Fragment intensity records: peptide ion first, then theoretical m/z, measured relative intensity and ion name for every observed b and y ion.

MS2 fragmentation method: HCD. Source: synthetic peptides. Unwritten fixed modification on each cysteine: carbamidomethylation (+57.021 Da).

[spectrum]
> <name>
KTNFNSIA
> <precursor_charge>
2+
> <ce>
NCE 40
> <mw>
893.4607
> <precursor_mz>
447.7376
203.14 = 47 = y2
230.15 = 23 = b2
303.16 = 7 = b5²⁺
344.19 = 56 = b3
346.67 = 19 = b6²⁺
491.26 = 100 = b4
605.30 = 49 = b5
692.34 = 93 = b6
805.42 = 6 = b7

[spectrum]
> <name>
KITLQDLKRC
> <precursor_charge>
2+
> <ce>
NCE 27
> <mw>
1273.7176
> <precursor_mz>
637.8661
179.05 = 31 = y1
242.19 = 18 = b2
335.15 = 21 = y2
343.23 = 9 = b3
410.21 = 5 = y6²⁺
456.32 = 12 = b4
463.24 = 10 = y3
466.75 = 6 = y7²⁺
517.28 = 100 = y8²⁺
548.85 = 56 = b9²⁺
573.82 = 64 = y9²⁺
576.33 = 33 = y4
584.38 = 8 = b5
691.36 = 35 = y5
699.40 = 21 = b6
819.41 = 43 = y6
932.50 = 26 = y7
940.58 = 7 = b8
1033.55 = 93 = y8
1146.63 = 20 = y9

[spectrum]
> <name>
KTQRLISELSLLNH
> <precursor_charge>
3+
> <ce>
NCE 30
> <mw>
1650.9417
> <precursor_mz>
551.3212
156.08 = 100 = y1
230.15 = 2 = b2
270.12 = 39 = y2
314.20 = 8 = b5²⁺
370.74 = 21 = b6²⁺
383.20 = 24 = y3
414.26 = 7 = b7²⁺
478.78 = 31 = b8²⁺
496.29 = 15 = y4
535.32 = 30 = b9²⁺
569.83 = 17 = y10²⁺
578.84 = 25 = b10²⁺
583.32 = 50 = y5
635.38 = 21 = b11²⁺
647.88 = 3 = y11²⁺
691.92 = 14 = b12²⁺
696.40 = 15 = y6
711.91 = 23 = y12²⁺
740.48 = 12 = b6
748.94 = 20 = b13²⁺
762.43 = 76 = y13²⁺
825.45 = 12 = y7
912.48 = 15 = y8
956.55 = 10 = b8
1069.64 = 3 = b9
1138.65 = 3 = y10
1156.67 = 3 = b10

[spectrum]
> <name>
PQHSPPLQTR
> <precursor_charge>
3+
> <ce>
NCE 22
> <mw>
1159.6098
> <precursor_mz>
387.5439
175.12 = 8 = y1
202.62 = 3 = y3²⁺
225.61 = 23 = b4²⁺
274.13 = 24 = b5²⁺
276.17 = 16 = y2
307.68 = 10 = y5²⁺
322.66 = 27 = b6²⁺
356.21 = 100 = y6²⁺
363.18 = 17 = b3
379.20 = 20 = b7²⁺
404.23 = 79 = y3
450.21 = 36 = b4
468.26 = 4 = y8²⁺
517.31 = 42 = y4
532.29 = 9 = y9²⁺
547.26 = 14 = b5
614.36 = 90 = y5
711.41 = 18 = y6

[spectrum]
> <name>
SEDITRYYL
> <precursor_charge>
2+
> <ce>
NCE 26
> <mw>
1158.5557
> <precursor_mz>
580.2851
132.10 = 14 = y1
217.08 = 48 = b2
295.17 = 14 = y2
332.11 = 44 = b3
351.67 = 4 = b6²⁺
433.21 = 5 = b7²⁺
445.19 = 4 = b4
458.23 = 2 = y3
514.74 = 3 = b8²⁺
536.77 = 1 = y8²⁺
546.24 = 2 = b5
614.33 = 11 = y4
702.34 = 16 = b6
715.38 = 61 = y5
828.46 = 25 = y6
865.41 = 33 = b7
943.49 = 100 = y7
1028.47 = 22 = b8
1072.53 = 1 = y8

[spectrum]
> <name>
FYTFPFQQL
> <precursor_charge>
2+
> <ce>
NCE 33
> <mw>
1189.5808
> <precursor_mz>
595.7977
132.10 = 89 = y1
260.16 = 38 = y2
311.14 = 100 = b2
412.19 = 75 = b3
559.26 = 23 = b4
632.34 = 57 = y5
656.31 = 41 = b5

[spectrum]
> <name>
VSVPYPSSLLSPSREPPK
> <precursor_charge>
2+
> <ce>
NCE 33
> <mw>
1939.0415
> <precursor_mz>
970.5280
147.11 = 9 = y1
187.11 = 12 = b2
244.17 = 10 = y2
341.22 = 35 = y3
383.23 = 3 = b4
697.89 = 100 = y13²⁺
779.42 = 13 = y14²⁺
810.45 = 34 = y7
827.94 = 88 = y15²⁺
877.48 = 10 = y16²⁺
897.48 = 43 = b17²⁺
897.48 = 43 = y8
1010.56 = 32 = y9
1123.65 = 8 = y10
1210.68 = 11 = y11
1297.71 = 17 = y12
1394.76 = 69 = y13
1557.83 = 8 = y14
1654.88 = 17 = y15

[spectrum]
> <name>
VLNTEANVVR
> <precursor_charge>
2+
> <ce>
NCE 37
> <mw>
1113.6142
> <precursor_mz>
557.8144
175.12 = 19 = y1
213.16 = 28 = b2
274.19 = 8 = y2
327.20 = 4 = b3
373.26 = 5 = y3
394.72 = 1 = y7²⁺
428.25 = 1 = b4
487.30 = 13 = y4
558.34 = 56 = y5
687.38 = 35 = y6
788.43 = 44 = y7
841.44 = 1 = b8
902.47 = 100 = y8
1015.55 = 11 = y9

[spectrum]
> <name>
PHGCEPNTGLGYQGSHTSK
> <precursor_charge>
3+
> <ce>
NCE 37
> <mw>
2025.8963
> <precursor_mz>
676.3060
147.11 = 15 = y1
235.12 = 33 = b2
335.19 = 17 = y3
472.25 = 15 = y4
475.69 = 15 = b9²⁺
581.21 = 46 = b5
616.30 = 46 = y6
744.36 = 19 = y7
907.43 = 14 = y8
950.38 = 41 = b9
964.45 = 100 = y9
1077.53 = 13 = y10
1134.55 = 16 = y11

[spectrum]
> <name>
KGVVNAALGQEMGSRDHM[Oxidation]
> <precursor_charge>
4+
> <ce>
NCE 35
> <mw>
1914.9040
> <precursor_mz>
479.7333
166.05 = 100 = y1
186.12 = 3 = b2
240.10 = 3 = y6³⁺
249.66 = 7 = b5²⁺
285.17 = 6 = b6²⁺
285.19 = 9 = b3
303.11 = 12 = y2
320.69 = 4 = b7²⁺
359.65 = 6 = y6²⁺
384.26 = 22 = b4
425.17 = 10 = y7²⁺
426.19 = 4 = y11³⁺
489.69 = 17 = y8²⁺
498.30 = 44 = b5
553.72 = 6 = y9²⁺
569.34 = 93 = b6
574.24 = 7 = y4
582.23 = 77 = y10²⁺
599.82 = 16 = b12²⁺
638.77 = 34 = y11²⁺
640.38 = 58 = b7
661.27 = 4 = y5
674.29 = 4 = y12²⁺
718.29 = 27 = y6
849.33 = 17 = y7
978.38 = 12 = y8
1067.58 = 3 = b11